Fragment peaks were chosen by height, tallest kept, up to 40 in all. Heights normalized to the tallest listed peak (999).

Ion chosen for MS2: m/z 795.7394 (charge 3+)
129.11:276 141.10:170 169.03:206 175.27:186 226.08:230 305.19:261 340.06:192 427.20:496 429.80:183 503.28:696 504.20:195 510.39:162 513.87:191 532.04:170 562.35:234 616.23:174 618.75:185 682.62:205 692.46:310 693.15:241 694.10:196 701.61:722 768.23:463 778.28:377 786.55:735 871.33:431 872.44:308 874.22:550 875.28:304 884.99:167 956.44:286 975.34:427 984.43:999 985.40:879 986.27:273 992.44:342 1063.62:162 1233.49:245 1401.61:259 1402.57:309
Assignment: KTGSPGAGGTGIPAGNSTGNSLPTSAK, fairly high, 90%
PTMs: none; Calculated monoisotopic mass: 2384.1932 Da; Order taken from the database: K1-T10, P13-A14, G15-S17, G19-S21, P23-T24, S25-K27
Peak identities:
129.11 276 y1-H2O
141.10 170 unassigned
169.03 206 unassigned
175.27 186 unassigned
226.08 230 unassigned
305.19 261 y3
340.06 192 unassigned
427.20 496 unassigned
429.80 183 unassigned
503.28 696 y5
504.20 195 y5 isotope
510.39 162 unassigned
513.87 191 unassigned
532.04 170 y11++ or b13-H2O++
562.35 234 unassigned
616.23 174 y6
618.75 185 unassigned
682.62 205 unassigned
692.46 310 y15-H2O++
693.15 241 unassigned
694.10 196 unassigned
701.61 722 y15++
768.23 463 unassigned
778.28 377 unassigned
786.55 735 y17++
871.33 431 b11
872.44 308 b11 isotope
874.22 550 y9
875.28 304 y9 isotope
884.99 167 unassigned
956.44 286 a12
975.34 427 y10
984.43 999 b12
985.40 879 unassigned
986.27 273 unassigned
992.44 342 unassigned
1063.62 162 b13-H2O
1233.49 245 y13
1401.61 259 y15
1402.57 309 unassigned

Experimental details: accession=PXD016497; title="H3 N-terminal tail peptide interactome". The sample under study is from Xenopus laevis. The study asks why the histone variant H3.3, and in particular its serine 31, is required for Xenopus gastrulation. Biotinylated H3.3 N-terminal tail peptides (wild type, S31A, phospho-mimic S31D) were used as baits in pull-downs from interphase or mitotic Xenopus egg extracts to identify proteins attracted or repelled by the S31 change. Conditions of this sample: material: egg extract; extract: biotinylated H3.3 N-terminal tail peptide pull-down, streptavidin beads. Peptides were produced with trypsin as the protease. These are HCD spectra acquired on Orbitrap Fusion. The fragment scans are low resolution (about ±0.5 m/z).